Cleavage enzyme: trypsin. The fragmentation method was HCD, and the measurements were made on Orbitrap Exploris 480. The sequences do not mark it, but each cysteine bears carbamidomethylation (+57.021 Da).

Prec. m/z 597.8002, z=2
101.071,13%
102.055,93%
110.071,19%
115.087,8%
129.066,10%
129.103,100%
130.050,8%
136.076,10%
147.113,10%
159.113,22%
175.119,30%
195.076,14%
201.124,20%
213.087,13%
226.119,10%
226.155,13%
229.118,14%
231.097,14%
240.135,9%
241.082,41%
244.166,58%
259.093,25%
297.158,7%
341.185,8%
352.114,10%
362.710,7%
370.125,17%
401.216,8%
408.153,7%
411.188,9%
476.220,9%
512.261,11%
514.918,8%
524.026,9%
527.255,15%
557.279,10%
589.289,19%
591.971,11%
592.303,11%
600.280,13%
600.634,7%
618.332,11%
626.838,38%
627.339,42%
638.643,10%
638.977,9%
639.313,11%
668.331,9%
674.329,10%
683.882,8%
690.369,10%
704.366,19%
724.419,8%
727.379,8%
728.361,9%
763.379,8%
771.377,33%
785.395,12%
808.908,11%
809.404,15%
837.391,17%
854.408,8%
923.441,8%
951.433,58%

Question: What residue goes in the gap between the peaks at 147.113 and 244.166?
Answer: Taking the difference yields 97.053, in agreement with proline (P), residue mass 97.053.

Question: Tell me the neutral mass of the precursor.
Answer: First m/z − 1.00728, then × 2: 1193.586 Da.

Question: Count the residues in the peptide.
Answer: Residue count: 10.

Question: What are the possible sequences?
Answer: {"PSRADFYNPK": 0.99}

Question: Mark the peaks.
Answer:
ion	m/z
y1	147.113
y2	244.166
y7	854.408
b5	527.255
b6	674.329
b7	837.391
b8	951.433
b8^2+	476.220
y1-H2O	129.103
y2-H2O	226.155
y3-NH3	341.185
a8	923.441
p-NH3^2+	589.289
Y immonium	136.076

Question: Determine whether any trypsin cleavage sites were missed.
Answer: 1, after R3.